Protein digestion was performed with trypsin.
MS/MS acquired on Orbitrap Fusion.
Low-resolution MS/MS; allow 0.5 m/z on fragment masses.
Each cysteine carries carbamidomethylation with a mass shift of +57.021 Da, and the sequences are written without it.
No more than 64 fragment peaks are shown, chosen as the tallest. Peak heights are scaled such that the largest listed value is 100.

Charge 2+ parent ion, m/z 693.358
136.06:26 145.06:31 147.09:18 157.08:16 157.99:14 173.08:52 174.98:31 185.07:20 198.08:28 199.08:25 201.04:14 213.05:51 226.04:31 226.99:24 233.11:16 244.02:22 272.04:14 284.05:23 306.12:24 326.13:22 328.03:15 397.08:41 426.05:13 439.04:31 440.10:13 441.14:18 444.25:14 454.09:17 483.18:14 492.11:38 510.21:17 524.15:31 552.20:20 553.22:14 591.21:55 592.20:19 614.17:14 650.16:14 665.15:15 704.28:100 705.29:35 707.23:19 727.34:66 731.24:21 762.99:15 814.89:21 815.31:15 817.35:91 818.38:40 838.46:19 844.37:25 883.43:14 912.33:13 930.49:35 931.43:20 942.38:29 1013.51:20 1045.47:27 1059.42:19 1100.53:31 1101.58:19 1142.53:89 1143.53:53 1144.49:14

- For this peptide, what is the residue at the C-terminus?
  Residue: arginine (R).

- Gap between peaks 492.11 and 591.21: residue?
  Delta = 99.10; match: valine (V) (residue mass 99.07).

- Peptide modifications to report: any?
  No, nothing to report.

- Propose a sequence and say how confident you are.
  QDPDIILVGEMR, 99%

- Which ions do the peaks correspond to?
  y1-H2O at 157.08 | y1 at 174.98 | b2-H2O at 226.04 | b2 at 244.02 | y2 at 306.12 | b4-NH3 at 439.04 | y4 at 492.11 | b5-NH3 at 552.20 | y5 at 591.21 | y5 isotope at 592.20 | b6-NH3 at 665.15 | y6 at 704.28 | y6 isotope at 705.29 | y7 at 817.35 | y7 isotope at 818.38 | y8 at 930.49 | y8 isotope at 931.43 | y9 at 1045.47 | y10 at 1142.53 | y10 isotope at 1143.53

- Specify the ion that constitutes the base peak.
  m/z 704.28, ion y6, the last 6 residues (LVGEMR), charge 1+.